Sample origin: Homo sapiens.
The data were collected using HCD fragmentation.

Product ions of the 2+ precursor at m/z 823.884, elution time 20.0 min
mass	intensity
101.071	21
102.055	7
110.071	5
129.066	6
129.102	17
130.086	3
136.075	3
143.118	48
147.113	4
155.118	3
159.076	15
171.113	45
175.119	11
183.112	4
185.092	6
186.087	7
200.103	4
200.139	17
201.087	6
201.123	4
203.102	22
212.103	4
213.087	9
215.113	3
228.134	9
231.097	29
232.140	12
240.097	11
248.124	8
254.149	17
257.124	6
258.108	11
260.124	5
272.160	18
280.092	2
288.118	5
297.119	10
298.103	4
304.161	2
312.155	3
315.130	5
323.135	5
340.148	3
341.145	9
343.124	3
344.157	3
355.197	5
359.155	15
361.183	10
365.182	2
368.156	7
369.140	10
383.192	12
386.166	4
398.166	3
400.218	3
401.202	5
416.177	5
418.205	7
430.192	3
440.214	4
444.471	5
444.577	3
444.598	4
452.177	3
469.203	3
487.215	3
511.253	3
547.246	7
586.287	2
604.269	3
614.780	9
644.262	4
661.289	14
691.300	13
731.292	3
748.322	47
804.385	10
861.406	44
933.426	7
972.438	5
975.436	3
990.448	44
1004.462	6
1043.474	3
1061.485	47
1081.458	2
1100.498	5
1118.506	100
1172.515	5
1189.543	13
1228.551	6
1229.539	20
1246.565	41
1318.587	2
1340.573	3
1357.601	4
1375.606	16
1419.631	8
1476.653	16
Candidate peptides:
  AVTEQGAELSNEERN - 0.99
Modifications: none | Matched intensity: 72% | Cleavages seen: 11 of 14 | Protein: 14-3-3 protein theta (YWHAQ, P27348) | Protein positions: 28-42 | Species: Homo sapiens | Measured neutral mass: 1645.753 Da | Order taken from the database: A1-V2, E13-N15
Assigned peaks:
imm(Q)	101.071
imm(E)	102.055
internal GA	129.066
a2	143.118
b2	171.113
internal VT-H2O	183.112
internal QG	186.087
internal AE	201.087
internal VT	201.123
internal TE-CO	203.102
internal TE-H2O	213.087
internal TE	231.097
internal EQ-H2O	240.097
b3-H2O	254.149
internal QGA	257.124
internal EQ	258.108
b3	272.160
internal EQG-H2O	297.119
internal EQG	315.130
internal TEQ-H2O	341.145
internal TEQ	359.155
b4-H2O	383.192
internal EQGA	386.166
b4	401.202
internal TEQG	416.177
y3	418.205
y8-NH3^2+	487.215
b5-H2O	511.253
y4	547.246
b6	586.287
y11-H2O^2+	614.780
y5-NH3	644.262
y5	661.289
y6-NH3	731.292
y6	748.322
y7	861.406
y8-H2O	972.438
y8	990.448
y9-H2O	1043.474
y9	1061.485
y10-H2O	1100.498
y10	1118.506
y11-H2O	1228.551
y11-NH3	1229.539
y11	1246.565
y12-H2O	1357.601
y12	1375.606
y13	1476.653